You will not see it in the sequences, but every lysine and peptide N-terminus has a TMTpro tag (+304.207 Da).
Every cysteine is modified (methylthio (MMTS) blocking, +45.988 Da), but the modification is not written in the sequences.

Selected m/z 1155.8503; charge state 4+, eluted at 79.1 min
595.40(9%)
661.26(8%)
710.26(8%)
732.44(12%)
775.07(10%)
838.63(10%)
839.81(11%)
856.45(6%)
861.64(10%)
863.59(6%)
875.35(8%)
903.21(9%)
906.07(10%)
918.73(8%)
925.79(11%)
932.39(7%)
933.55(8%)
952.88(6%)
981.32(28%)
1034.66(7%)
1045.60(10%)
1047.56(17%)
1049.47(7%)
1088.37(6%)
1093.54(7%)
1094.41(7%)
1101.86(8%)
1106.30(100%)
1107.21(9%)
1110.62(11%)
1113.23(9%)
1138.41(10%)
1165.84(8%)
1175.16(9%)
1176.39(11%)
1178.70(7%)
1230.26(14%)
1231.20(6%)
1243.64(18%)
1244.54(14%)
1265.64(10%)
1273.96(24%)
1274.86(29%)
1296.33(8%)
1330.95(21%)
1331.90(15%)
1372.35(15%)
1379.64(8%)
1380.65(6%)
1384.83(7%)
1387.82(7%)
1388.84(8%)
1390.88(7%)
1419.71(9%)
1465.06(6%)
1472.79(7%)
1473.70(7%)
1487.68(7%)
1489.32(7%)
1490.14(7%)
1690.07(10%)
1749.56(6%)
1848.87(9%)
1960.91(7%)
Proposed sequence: VAWAEADENEEEAVILAQEEEGVEKPAETHLSGK (very high, 99%)
Mods: only the fixed ones
Molecular formula: C183[13C]21H322N44[15N]6O70
Calculated monoisotopic mass: 4619.3700 Da
Bond coverage: 13 of 33
Order taken from the database: V1-W3, E5-A6, E8-E10, A13-I15, L16-E20, E21-V23, P26-L31, S32-K34
Matched peaks: 595.40 is y3, 1243.64 is y9, 838.63 is y10++, 903.21 is y11++, 1045.60 is y14++, 1472.79 is y22++, 661.26 is b3, 732.44 is b4, 932.39 is b6, 1047.56 is b7, 1419.71 is b10, 775.07 is b11++, 1960.91 is b15, 1330.95 is y19++ or b21++, 1244.54 is y9 isotope

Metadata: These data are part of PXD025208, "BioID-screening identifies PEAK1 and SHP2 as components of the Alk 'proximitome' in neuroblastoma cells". The sample was prepared from Homo sapiens. Sample conditions: strain: neuroblastoma cell line expressing inducible ALK-BirA*; material: cells; extract: streptavidin pull-down of biotinylated proteins. Cleaved with trypsin. Data were collected with CID fragmentation on Orbitrap Fusion Lumos. Low-resolution MS/MS; allow 0.5 m/z on fragment masses.